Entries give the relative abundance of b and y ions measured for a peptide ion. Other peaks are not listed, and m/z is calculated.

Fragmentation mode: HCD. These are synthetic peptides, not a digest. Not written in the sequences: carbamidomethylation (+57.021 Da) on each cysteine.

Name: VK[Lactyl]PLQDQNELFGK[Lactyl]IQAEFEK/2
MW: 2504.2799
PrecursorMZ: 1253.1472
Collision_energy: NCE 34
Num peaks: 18
147.113 355 y1+
276.155 138 y2+
300.192 845 b2+
397.245 82 b3+
423.224 681 y3+
510.329 129 b4+
552.266 339 y4+
623.304 657 y5+
751.362 551 y6+
864.446 716 y7+
1064.562 219 y8+
1103.555 89 y18++
1121.584 999 y9+
1268.652 755 y10+
1381.736 465 y11+
1510.779 249 y12+
1624.822 183 y13+
1867.907 162 y15+

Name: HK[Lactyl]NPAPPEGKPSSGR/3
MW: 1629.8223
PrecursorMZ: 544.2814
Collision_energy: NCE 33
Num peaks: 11
175.119 232 y1+
275.143 238 b4++
338.182 349 b2+
452.225 852 b3+
457.738 363 y9++
503.257 672 y5+
506.265 999 y10++
620.315 884 b5+
688.374 336 y7+
914.469 524 y9+
1011.522 354 y10+

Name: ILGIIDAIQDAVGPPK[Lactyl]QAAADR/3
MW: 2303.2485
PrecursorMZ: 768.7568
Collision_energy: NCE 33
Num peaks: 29
175.119 213 y1+
181.095 22 y3++
227.175 243 b2+
252.132 22 y5++
284.197 428 b3+
290.146 48 y2+
361.183 60 y3+
397.281 282 b4+
416.220 27 y7++
432.220 97 y4+
464.746 248 y8++
503.257 166 y5+
510.365 60 b5+
513.272 999 y9++
541.783 263 y10++
625.392 43 b6+
631.316 169 y6+
696.429 230 b7+
809.513 76 b8+
831.432 108 y7+
928.485 710 y8+
937.572 28 b9+
1025.537 714 y9+
1052.599 144 b10+
1082.559 992 y10+
1123.636 62 b11+
1181.627 167 y11+
1252.664 50 y12+
1367.691 62 y13+

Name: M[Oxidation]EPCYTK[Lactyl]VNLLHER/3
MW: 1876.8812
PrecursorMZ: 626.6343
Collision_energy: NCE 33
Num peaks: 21
175.119 228 y1+
221.114 44 y3++
277.085 291 b2+
277.656 36 y4++
304.162 182 y2+
334.198 41 y5++
374.138 28 b3+
391.219 46 y6++
440.754 31 y7++
441.220 548 y3+
540.812 72 y8++
554.305 400 y4+
591.336 143 y9++
667.389 277 y5+
672.867 125 y10++
719.341 16 b11++
781.432 999 y6+
880.500 654 y7+
1080.616 346 y8+
1181.664 370 y9+
1344.727 390 y10+

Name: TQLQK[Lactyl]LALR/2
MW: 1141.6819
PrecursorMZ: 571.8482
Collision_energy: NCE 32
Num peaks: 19
175.119 285 y1+
230.114 320 b2+
288.203 130 y2+
336.190 999 b5++
336.724 4 y5++
343.198 67 b3+
359.240 72 y3+
400.753 10 y6++
428.250 2 b7++
457.295 20 y7++
471.256 10 b4+
472.324 85 y4+
521.324 3 y8++
671.372 4 b5+
672.440 120 y5+
784.456 2 b6+
800.499 120 y6+
855.493 2 b7+
913.583 391 y7+

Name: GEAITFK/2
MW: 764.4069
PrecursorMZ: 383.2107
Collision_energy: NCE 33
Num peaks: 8
147.113 717 y1+
187.071 947 b2+
254.660 26 y4++
258.108 137 b3+
294.181 913 y2+
395.229 999 y3+
508.313 274 y4+
579.350 688 y5+

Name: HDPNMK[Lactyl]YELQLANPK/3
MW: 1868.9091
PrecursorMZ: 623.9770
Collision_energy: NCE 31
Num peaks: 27
127.050 37 b2++
147.113 999 y1+
244.166 608 y2+
253.093 310 b2+
335.698 53 y6++
350.146 32 b3+
358.208 308 y3+
398.176 155 b6++
429.246 781 y4+
456.761 18 y8++
464.189 135 b4+
479.708 71 b7++
542.330 261 y5+
544.229 88 b8++
595.229 103 b5+
638.351 49 y10++
670.388 544 y6+
721.343 44 b11++
756.861 38 b12++
783.472 398 y7+
795.345 728 b6+
912.515 357 y8+
958.409 215 b7+
1075.578 516 y9+
1087.451 363 b8+
1200.535 71 b9+
1406.735 20 y11+

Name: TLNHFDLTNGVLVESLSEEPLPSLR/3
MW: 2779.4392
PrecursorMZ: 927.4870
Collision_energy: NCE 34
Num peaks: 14
175.119 999 y1+
215.139 201 b2+
329.182 193 b3+
472.288 575 y4+
557.270 184 b10++
682.425 863 y6+
728.336 265 b6+
811.467 351 y7+
940.510 321 y8+
1027.542 984 y9+
1113.532 216 b10+
1212.601 520 b11+
1227.658 207 y11+
1356.701 230 y12+

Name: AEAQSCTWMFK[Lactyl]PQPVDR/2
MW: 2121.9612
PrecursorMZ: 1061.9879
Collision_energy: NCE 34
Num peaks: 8
175.119 760 y1+
201.087 999 b2+
272.124 175 b3+
486.267 265 y4+
711.378 823 y6+
1058.563 195 y8+
1189.603 268 y9+
1375.683 302 y10+

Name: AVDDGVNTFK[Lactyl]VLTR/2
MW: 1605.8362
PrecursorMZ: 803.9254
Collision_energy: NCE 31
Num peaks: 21
171.113 685 b2+
175.119 651 y1+
276.167 377 y2+
286.140 242 b3+
389.251 383 y3+
401.167 90 b4+
458.188 263 b5+
488.319 281 y4+
557.257 80 b6+
688.435 233 y5+
772.347 31 b8+
835.504 246 y6+
919.416 5 b9+
936.551 380 y7+
1050.594 999 y8+
1119.532 27 b10+
1149.663 175 y9+
1206.684 264 y10+
1218.600 11 b11+
1321.711 135 y11+
1436.738 213 y12+

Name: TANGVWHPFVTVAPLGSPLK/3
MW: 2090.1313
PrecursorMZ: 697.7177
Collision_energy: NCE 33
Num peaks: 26
147.113 176 y1+
173.092 455 b2+
260.197 45 y2+
344.156 56 b4+
356.224 373 y7++
357.250 483 y3+
391.742 33 y8++
444.282 69 y4+
501.303 223 y5+
614.387 127 y6+
711.440 999 y7+
731.924 69 y14++
766.363 147 b7+
782.477 433 y8+
881.545 194 y9+
903.009 84 y17++
960.031 178 y18++
982.593 223 y10+
1010.484 48 b9+
1081.662 92 y11+
1109.553 76 b10+
1210.600 94 b11+
1228.730 79 y12+
1325.783 751 y13+
1380.706 38 b13+
1462.842 45 y14+

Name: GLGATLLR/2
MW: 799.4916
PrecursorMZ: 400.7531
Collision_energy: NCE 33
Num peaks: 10
171.113 205 b2+
175.119 238 y1+
228.134 105 b3+
288.203 69 y2+
299.171 9 b4+
400.219 16 b5+
401.287 103 y3+
502.335 222 y4+
573.372 90 y5+
630.393 999 y6+

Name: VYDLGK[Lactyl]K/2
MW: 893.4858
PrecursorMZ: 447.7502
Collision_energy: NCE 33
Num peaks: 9
147.113 225 y1+
263.139 129 b2+
347.229 294 y2+
378.166 100 b3+
398.216 10 y6++
404.250 550 y3+
517.334 617 y4+
632.361 999 y5+
795.425 567 y6+

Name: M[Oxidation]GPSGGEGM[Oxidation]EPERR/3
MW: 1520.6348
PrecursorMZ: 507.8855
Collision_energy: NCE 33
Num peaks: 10
166.114 314 y2++
175.119 467 y1+
205.064 256 b2+
331.220 178 y2+
445.711 220 y7++
538.743 221 y9++
567.254 684 y10++
610.770 800 y11++
659.296 999 y12++
687.807 439 y13++